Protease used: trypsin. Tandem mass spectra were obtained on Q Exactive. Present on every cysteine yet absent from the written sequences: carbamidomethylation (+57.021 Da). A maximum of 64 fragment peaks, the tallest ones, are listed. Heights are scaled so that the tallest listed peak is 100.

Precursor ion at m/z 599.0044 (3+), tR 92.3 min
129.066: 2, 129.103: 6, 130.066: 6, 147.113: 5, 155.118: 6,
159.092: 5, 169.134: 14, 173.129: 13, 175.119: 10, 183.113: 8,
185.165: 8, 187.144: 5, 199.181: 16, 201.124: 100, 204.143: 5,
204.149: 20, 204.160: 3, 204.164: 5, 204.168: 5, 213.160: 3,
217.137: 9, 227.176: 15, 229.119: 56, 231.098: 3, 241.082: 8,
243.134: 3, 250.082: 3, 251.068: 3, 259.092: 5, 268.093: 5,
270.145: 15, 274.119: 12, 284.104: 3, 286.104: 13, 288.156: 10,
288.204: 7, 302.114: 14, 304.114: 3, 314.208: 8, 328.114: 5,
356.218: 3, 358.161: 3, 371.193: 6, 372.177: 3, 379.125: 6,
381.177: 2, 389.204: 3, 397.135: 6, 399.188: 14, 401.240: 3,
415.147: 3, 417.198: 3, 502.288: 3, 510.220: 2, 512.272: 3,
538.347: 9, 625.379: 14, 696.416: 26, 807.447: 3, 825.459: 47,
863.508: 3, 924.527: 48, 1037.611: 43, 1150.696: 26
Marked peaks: {"175.119": "y1", "288.204": "y2", "538.347": "y4", "625.379": "y5", "696.416": "y6", "825.459": "y7", "924.527": "y8", "1037.611": "y9", "1150.696": "y10", "229.119": "b2", "358.161": "b3", "807.447": "y7-H2O", "201.124": "a2", "185.165": "LV-CO internal", "199.181": "IL-CO internal", "213.160": "LV internal", "227.176": "IL internal", "231.098": "EE-CO internal", "241.082": "EE-H2O internal", "259.092": "EE internal", "270.145": "SSI-H2O internal", "286.104": "ESS-H2O internal", "288.156": "SSI internal", "304.114": "ESS internal", "314.208": "SIL internal", "401.240": "SSIL internal", "417.198": "ESSI internal"}
Candidates, best first:
#1 VEESSILLVEASHILR, probability 99%
Mods: none
Monoisotopic mass: 1793.9887 Da
Precursor error: +1.5 ppm
Explained intensity: 70%
Backbone bonds with an ion: 11 of 15
Precursor neutral mass: 1793.991 Da